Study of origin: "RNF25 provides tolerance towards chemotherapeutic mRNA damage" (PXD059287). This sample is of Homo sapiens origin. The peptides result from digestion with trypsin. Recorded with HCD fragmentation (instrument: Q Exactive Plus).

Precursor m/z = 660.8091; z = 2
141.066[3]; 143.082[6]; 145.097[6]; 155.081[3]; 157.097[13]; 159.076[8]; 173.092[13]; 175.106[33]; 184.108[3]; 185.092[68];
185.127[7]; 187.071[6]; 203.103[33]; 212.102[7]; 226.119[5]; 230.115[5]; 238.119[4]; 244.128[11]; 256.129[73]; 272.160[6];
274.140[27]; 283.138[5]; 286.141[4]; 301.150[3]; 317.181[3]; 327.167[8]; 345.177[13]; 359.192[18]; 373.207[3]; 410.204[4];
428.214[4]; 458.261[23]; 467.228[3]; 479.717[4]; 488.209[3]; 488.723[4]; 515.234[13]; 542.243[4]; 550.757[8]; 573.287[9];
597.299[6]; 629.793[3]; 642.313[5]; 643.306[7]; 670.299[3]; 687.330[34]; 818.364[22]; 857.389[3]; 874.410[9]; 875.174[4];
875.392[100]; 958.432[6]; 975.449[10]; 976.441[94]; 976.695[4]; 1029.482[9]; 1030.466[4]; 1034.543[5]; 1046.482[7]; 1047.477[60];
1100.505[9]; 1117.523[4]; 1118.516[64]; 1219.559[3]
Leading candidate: TTAATGMNDVSSR(+10)
Conf.: high, 99%
Precursor error: +1.6 ppm
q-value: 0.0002
Organism: Homo sapiens
Neutral mass: 1319.604 Da
Stretches of unproven order: none
Fragment matches: TG-H2O internal at 141.066, AA internal at 143.082, TA-CO internal at 145.097, TA-H2O internal at 155.081, TG internal at 159.076, TA internal at 173.092, a2 at 175.106, b2-H2O at 185.092, y1 at 185.127, b2 at 203.103, ATG-H2O internal at 212.102, TAA-H2O internal at 226.119, ATG internal at 230.115, TAA internal at 244.128, b3-H2O at 256.129, y2 at 272.160, b3 at 274.140, AATG internal at 301.150, a4 at 317.181, b4-H2O at 327.167, b4 at 345.177, y3 at 359.192, b5-H2O at 428.214, y4 at 458.261, y9-H2O++ at 479.717, y9++ at 488.723, y10-H2O++ at 515.234, y11-H2O++ at 550.757, y5 at 573.287, y6-NH3 at 670.299, y6 at 687.330, y7 at 818.364, y8-H2O at 857.389, y8 at 875.392, y9-H2O at 958.432, y9 at 976.441, y10 at 1047.477, y11-H2O at 1100.505, y11 at 1118.516, y12 at 1219.559